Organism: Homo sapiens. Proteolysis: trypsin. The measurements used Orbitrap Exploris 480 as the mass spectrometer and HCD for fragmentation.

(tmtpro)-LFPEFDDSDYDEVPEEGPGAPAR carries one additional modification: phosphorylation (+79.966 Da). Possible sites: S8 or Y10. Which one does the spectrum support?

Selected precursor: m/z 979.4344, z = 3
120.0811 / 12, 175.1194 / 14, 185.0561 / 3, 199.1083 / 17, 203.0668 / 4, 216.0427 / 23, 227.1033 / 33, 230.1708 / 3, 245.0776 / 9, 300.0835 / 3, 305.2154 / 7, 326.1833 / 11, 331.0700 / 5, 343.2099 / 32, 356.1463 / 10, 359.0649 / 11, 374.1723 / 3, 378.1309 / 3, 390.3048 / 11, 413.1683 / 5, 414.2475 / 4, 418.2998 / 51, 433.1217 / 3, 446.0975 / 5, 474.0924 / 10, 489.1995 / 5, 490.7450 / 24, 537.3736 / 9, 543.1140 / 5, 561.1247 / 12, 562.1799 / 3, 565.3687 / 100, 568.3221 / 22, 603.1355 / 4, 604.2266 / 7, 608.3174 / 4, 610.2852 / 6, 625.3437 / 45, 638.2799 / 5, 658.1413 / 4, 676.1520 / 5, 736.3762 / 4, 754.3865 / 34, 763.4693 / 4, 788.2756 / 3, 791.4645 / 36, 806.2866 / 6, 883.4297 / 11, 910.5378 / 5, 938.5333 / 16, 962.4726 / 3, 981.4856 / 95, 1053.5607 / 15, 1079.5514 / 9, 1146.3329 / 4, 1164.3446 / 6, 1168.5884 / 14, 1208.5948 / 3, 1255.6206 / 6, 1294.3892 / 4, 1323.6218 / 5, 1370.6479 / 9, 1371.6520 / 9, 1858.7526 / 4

Result: site Y10, (tmtpro)-LFPEFDDSDY(ph)DEVPEEGPGAPAR. When tested against b(8) at 1255.6206 and b(9) at 1370.6479, the placement at Y10 holds and the placement at S8 does not.

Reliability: firm
Matched peaks:
ion	m/z
Imm-F	120.0811
y(1)	175.1194
internal-DS-H2O	185.0561
internal-PE-CO	199.1083
internal-DS	203.0668
Imm-Y(ph)	216.0427
internal-PE	227.1033
internal-DE	245.0776
cleaved tag	305.2154
y(3)-NH3	326.1833
internal-DY(ph)-CO	331.0700
y(3)	343.2099
internal-PEE	356.1463
internal-DY(ph)	359.0649
internal-FPE	374.1723
internal-FDD	378.1309
a(1)	390.3048
internal-PEEG	413.1683
y(4)	414.2475
b(1)	418.2998
internal-DDSD	433.1217
internal-SDY(ph)	446.0975
internal-DY(ph)D	474.0924
internal-PEFD	489.1995
y(10)^2	490.7450
a(2)	537.3736
internal-DSDY(ph)	561.1247
b(2)	565.3687
y(6)	568.3221
internal-DY(ph)DE	603.1355
internal-PEFDD	604.2266
y(7)-NH3	608.3174
y(7)	625.3437
y(8)-H2O	736.3762
y(8)	754.3865
a(4)	763.4693
b(4)	791.4645
y(9)	883.4297
a(5)	910.5378
b(5)	938.5333
y(10)-H2O	962.4726
b(6)	1053.5607
y(11)	1079.5514
b(7)	1168.5884
y(12)	1208.5948
b(8)	1255.6206
y(13)	1323.6218
b(9)	1370.6479
b(9) 13C	1371.6520